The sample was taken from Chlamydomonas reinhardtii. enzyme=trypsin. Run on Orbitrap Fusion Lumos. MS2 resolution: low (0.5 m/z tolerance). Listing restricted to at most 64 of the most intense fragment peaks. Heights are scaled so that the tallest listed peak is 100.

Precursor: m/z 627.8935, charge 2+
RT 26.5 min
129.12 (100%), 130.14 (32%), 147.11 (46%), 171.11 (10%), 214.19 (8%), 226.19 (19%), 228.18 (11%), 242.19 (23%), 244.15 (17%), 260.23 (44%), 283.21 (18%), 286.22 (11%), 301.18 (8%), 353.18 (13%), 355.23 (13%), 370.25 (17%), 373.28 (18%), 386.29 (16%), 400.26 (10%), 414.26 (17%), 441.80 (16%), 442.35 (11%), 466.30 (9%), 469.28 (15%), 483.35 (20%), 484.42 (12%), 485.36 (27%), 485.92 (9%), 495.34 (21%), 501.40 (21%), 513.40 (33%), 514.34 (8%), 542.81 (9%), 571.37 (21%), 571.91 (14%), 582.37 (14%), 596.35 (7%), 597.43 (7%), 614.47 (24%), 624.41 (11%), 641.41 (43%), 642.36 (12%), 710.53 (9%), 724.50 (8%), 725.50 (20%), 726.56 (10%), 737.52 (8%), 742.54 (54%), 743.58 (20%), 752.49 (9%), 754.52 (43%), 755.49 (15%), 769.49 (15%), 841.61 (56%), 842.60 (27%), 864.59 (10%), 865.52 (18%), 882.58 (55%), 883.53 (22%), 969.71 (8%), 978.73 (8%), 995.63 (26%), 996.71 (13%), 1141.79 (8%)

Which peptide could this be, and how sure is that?
1. LGDKVQIQIIK [99%]

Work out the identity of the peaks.
y1-H2O	129.12
y1	147.11
b2	171.11
y2-H2O	242.19
y2	260.23
b3	286.22
y3-H2O	355.23
y3	373.28
a4	386.29
b4	414.26
y4-H2O	483.35
y8++ or a5	485.36
b5-H2O	495.34
y4	501.40
b5	513.40
b5 isotope	514.34
y10++	571.37
y5-H2O	596.35
y5	614.47
b6-NH3	624.41
b6	641.41
b6 isotope	642.36
y6-NH3	725.50
y6-NH3 isotope	726.56
b7-NH3	737.52
y6	742.54
y6 isotope	743.58
b7	754.52
b7 isotope	755.49
y7	841.61
y7 isotope	842.60
b8-H2O	864.59
b8-NH3	865.52
b8	882.58
b8 isotope	883.53
y8	969.71
b9-NH3	978.73
b9	995.63
b9 isotope	996.71
y10	1141.79

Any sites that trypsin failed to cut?
1 (after K4).

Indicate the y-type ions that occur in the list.
y1, y2, y3, y4, y5, y6, y7, y8 and y10.

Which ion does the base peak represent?
Assignment for m/z 129.12: y1-H2O, i.e. the last residue (K), charge 1+ after loss of water.

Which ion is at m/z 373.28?
The peak at m/z 373.28 is y3: the last 3 residues (IIK), charge 1+.